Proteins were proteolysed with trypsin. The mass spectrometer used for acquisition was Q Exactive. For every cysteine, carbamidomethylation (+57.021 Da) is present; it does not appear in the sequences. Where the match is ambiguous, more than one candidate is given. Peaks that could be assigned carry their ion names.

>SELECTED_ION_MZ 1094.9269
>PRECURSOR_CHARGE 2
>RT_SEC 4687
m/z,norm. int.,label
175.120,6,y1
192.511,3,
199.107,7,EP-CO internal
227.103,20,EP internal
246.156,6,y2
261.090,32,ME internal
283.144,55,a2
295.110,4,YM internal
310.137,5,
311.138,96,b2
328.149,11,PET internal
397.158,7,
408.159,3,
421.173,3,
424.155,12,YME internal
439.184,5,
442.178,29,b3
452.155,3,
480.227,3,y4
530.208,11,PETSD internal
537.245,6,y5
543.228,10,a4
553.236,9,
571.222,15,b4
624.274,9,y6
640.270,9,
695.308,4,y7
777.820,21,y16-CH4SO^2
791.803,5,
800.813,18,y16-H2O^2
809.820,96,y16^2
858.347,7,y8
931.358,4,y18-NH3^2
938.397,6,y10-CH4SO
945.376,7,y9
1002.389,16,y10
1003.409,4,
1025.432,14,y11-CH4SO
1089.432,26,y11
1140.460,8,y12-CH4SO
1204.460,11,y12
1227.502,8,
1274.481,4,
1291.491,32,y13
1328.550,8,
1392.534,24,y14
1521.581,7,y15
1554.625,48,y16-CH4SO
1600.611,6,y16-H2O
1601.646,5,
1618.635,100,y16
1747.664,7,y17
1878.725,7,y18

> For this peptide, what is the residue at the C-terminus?
Arginine, R.

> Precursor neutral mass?
By the relation M = (m/z − 1.00728) × 2, M is 2187.839 Da.

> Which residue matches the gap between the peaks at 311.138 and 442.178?
A gap of 131.040 fits methionine (M), residue mass 131.040.

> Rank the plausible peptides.
1. FYMEPETSDSGSM(+31.99)ASGSM(+15.99)AR | very likely, 90%

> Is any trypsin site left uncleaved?
It has none.